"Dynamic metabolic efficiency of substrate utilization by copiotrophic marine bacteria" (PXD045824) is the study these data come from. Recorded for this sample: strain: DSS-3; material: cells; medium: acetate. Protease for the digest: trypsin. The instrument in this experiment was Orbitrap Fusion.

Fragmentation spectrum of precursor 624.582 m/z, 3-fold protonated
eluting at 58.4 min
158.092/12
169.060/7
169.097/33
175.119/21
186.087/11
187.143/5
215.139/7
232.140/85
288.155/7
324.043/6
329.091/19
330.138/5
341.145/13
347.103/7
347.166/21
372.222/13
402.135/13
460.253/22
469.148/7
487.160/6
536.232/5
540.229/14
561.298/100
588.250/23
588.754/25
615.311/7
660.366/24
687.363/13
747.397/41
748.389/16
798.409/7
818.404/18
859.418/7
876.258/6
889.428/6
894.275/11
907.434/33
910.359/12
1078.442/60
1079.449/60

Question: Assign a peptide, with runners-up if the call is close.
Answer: EGC[+57.0215]GTGDC[+57.0215]GAC[+57.0215]SVTLDGR
ID confidence: confident, 99%

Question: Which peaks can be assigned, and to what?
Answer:
- y5, 561.298
- y2, 232.140
- y7, 747.397
- y8, 907.434
- y6, 660.366
- y4, 460.253
- y3, 347.166
- y1, 175.119
- b3-H2O, 329.091
- y1-NH3, 158.092
- b9, 894.275
- internal SVT, 288.155
- b2-H2O, 169.060
- internal TL, 215.139
- b3, 347.103
- b5-H2O, 487.160
- b9-H2O, 876.258
- y3-NH3, 330.138
- internal TL-CO, 187.143

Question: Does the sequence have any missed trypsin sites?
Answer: None present.